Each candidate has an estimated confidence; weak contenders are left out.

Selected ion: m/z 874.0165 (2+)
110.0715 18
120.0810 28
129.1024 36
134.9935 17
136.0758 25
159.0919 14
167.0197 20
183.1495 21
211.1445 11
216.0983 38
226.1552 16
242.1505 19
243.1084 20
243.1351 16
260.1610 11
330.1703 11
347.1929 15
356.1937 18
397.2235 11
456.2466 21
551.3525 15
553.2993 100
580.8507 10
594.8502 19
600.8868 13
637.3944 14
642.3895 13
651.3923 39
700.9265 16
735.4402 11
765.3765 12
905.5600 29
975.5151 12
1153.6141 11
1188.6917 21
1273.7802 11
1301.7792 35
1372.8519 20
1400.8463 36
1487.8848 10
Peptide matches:
* (ac)-GTPKPRILPWLVSQL 90%
Modified residues: acetylation on the N-terminus; Matched intensity: 43%; Residues the ladder does not order: G1-L8, P9-W10, Q14-L15
Identified fragments:
  651.39 b11(2+)
  1400.85 b12
  1301.78 b11
  905.56 b8
  1188.69 b10
  1372.85 a12
  242.15 y2-H2O
  594.85 b10(2+)
  243.14 y2-NH3
  700.93 b12(2+)
  347.19 y3
  159.09 imm W
  642.39 b11-H2O(2+)
  1273.78 a11
  330.17 y3-NH3
  397.22 int. LPW
  260.16 y2
  735.44 b13-H2O(2+)
  1487.88 b13

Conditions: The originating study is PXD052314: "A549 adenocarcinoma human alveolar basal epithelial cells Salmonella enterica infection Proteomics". The study's record names Escherichia coli and Homo sapiens. Sample conditions: strain: A549; material: cells. Prep note: protease digestion skipped. Mass spectrometer Orbitrap Exploris 480, fragmentation HCD.